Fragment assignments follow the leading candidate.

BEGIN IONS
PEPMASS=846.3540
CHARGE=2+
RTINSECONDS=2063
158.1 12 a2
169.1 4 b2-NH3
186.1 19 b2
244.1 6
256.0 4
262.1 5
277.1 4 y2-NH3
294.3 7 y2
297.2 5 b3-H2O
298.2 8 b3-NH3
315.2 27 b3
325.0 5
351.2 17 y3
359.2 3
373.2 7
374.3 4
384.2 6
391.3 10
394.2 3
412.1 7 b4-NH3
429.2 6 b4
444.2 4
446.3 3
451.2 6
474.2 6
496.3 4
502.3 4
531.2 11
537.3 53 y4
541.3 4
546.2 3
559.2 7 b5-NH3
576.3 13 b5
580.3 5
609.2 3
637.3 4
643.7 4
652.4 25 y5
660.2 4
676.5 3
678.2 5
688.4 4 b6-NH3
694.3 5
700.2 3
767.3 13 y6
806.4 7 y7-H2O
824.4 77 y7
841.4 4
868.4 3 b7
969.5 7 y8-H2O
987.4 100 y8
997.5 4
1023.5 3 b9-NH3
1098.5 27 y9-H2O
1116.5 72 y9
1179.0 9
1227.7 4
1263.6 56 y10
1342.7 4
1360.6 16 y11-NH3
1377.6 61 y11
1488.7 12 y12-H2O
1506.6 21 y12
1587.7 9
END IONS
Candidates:
#1 NAENFEYGDDWGFK (99%)
Mods: none
Formula: C77H98N18O26
Monoisotopic mass: 1690.6900 Da
Matched intensity: 81%
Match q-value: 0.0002
Order not fixed by the main ion series: N1-A2, F13-K14

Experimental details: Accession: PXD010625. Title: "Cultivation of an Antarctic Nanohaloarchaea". Sample details: run type: fraction series; organism: Candidatus Nanohaloarchaeum antarcticus with Halorubrum lacusprofundi (enrichment co-culture); material: cells (whole cell protein extract); extract: SDS-PAGE gel slice, in-gel trypsin digest; fraction: gel slice below 52 kDa. Cleaved with trypsin. Mass spectrometer: Orbitrap Fusion Lumos. Low-resolution MS/MS; allow 0.5 m/z on fragment masses.